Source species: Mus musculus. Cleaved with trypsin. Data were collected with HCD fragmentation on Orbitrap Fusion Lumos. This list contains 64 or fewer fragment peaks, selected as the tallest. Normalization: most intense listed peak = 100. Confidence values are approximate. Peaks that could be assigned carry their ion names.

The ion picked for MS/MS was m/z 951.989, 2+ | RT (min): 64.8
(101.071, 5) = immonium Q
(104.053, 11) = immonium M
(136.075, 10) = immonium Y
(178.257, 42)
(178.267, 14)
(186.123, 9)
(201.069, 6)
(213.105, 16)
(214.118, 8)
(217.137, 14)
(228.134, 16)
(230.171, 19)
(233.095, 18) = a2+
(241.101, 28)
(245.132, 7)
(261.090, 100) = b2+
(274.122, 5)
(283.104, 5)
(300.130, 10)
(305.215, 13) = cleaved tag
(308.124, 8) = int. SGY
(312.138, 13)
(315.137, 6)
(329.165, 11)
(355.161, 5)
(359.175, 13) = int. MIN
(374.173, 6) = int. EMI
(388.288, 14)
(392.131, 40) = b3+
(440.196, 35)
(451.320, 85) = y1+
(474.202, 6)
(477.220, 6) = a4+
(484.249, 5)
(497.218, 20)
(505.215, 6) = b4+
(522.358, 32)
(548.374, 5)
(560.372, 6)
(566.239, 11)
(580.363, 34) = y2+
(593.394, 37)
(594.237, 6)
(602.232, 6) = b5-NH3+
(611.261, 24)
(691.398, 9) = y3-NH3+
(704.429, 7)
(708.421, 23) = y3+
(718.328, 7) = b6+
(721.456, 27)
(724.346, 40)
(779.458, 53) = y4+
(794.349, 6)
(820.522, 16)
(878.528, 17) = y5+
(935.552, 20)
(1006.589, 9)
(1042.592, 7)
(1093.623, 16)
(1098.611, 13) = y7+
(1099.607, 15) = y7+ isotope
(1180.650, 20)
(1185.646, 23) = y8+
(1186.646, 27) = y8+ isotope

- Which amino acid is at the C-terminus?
  Lysine (K).

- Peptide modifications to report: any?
  Yes (a TMTpro tag on K14).

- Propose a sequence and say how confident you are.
  MEMINVSGYVAQEK(+304.21) (prob. 99%)

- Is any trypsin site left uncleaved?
  None were missed.